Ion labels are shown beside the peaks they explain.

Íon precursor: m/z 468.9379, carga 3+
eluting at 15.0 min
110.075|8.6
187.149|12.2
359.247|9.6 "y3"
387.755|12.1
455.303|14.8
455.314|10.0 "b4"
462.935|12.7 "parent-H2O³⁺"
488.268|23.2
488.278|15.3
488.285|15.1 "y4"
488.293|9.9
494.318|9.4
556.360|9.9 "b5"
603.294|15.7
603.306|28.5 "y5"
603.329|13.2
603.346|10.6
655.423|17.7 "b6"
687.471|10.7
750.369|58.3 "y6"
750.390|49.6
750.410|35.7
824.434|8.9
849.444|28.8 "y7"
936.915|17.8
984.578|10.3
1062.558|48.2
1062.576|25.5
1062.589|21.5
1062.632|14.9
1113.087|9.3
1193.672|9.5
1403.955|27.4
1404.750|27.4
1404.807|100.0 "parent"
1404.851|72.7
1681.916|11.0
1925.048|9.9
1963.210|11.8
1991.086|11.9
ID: RGLKTVFDEAIR
Certainty: firm
PTMs: none
Chemical formula: C62H105N19O18
Precursor mass error: +2.4 ppm
Share of listed intensity explained: 33%
Measured neutral mass: 1403.792 Da
Order not shown by the fragments: R1-K4, A10-R12

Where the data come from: The sample originates from Homo sapiens. Conditions of this sample: run type: fraction series; strain: IHW09093; material: HLA-homozygous B lymphoblastoid cells; medium: RPMI with 15% fetal bovine serum and sodium pyruvate; extract: HLA-DQ-bound peptides (SPVL3 antibody affinity eluate); fraction: RP-HPLC fraction 21. No enzymatic digestion preceded the measurement of these peptides. Tandem mass spectra were obtained on TripleTOF 5600.